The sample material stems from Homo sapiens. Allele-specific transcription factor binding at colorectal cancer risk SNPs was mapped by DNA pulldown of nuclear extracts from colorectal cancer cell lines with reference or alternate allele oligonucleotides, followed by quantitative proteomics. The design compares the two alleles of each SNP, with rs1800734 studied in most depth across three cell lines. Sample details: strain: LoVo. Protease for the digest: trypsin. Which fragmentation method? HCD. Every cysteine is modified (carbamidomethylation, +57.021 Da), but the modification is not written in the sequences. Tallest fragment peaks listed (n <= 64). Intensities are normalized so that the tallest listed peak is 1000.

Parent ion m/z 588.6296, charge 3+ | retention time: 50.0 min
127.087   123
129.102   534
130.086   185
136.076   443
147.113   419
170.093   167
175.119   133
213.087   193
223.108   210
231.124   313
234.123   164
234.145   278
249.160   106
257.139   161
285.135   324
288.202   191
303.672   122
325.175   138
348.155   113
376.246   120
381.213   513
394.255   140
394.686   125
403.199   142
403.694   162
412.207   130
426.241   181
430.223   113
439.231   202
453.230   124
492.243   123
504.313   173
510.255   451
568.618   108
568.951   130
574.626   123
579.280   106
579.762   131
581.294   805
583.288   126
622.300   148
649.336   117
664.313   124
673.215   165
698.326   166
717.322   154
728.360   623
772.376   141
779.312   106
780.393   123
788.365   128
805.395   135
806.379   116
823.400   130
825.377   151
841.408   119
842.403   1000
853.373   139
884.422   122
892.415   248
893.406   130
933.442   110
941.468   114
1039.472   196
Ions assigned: 147.113 = y1; 234.145 = y2; 381.213 = y3; 510.255 = y4; 581.294 = y5; 728.360 = y6; 842.403 = y7; 941.468 = y8; 664.313 = y12++; 649.336 = b5; 325.175 = b5++; 823.400 = b7; 412.207 = b7++; 129.102 = y1-H2O; 130.086 = y1-NH3; 492.243 = y4-H2O; 825.377 = y7-NH3; 805.395 = b7-H2O; 806.379 = b7-NH3; 403.199 = b7-H2O++; 403.694 = b7-NH3++; 453.230 = b8-NH3++; 583.288 = b10-H2O++; 213.087 = PD internal; 348.155 = FAE internal
Peptide: [Carbamyl]-KKHPDSSVNFAEFSK [confident, 99%]
Modified residues: carbamylation on the N-terminus; Monoisotopic mass: 1762.8638 Da; Precursor mass error: +1.8 ppm; Explained intensity: 52%